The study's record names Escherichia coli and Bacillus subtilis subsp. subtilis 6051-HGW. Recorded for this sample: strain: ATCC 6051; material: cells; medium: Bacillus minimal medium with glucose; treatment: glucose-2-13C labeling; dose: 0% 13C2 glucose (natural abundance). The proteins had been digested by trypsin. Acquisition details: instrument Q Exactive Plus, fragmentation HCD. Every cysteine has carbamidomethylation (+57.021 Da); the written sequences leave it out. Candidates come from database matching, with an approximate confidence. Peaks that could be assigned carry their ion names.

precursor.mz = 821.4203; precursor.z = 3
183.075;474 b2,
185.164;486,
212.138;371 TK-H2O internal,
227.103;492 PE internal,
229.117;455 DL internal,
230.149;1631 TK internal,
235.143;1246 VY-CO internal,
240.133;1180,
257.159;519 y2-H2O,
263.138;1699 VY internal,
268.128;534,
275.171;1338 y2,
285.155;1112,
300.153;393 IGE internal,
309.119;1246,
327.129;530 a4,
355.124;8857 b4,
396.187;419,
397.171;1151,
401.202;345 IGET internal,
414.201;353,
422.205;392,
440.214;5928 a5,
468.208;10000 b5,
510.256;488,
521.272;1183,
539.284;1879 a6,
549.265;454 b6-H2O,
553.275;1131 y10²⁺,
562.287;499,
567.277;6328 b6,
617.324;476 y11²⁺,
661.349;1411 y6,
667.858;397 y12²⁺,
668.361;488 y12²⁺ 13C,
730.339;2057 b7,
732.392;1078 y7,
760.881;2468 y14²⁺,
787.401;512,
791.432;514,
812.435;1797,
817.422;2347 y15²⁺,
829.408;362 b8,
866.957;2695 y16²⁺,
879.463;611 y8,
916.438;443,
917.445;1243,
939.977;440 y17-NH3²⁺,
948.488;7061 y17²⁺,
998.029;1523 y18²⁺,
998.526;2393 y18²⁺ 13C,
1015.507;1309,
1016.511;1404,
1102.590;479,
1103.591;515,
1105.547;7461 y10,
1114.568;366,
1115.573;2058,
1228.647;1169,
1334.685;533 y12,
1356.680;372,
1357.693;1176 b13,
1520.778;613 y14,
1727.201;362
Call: (-17.03)-QAGDLVYVIGETKPEFAGSELQK, 0.99
PTMs: cyclisation to pyroglutamate on the N-terminus; Calculated monoisotopic mass: 2461.2377 Da; Precursor error: +0.6 ppm; Explained intensity: 79%; Backbone bonds with an ion: 14 of 22; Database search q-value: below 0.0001; Source protein: Phosphoribosylformylglycinamidine synthase subunit PurL (purL, P12042); Species: Bacillus subtilis; Order not fixed by the main ion series: Q1-A2, G3-D4, G10-E11, P14-E15, G18-L21, Q22-K23
Probable second peptide in the scan: QGVEIVVESTGFFTK/2 at m/z 820.93, with b3 285.16, y7 787.40, y8 916.44, y9 1015.51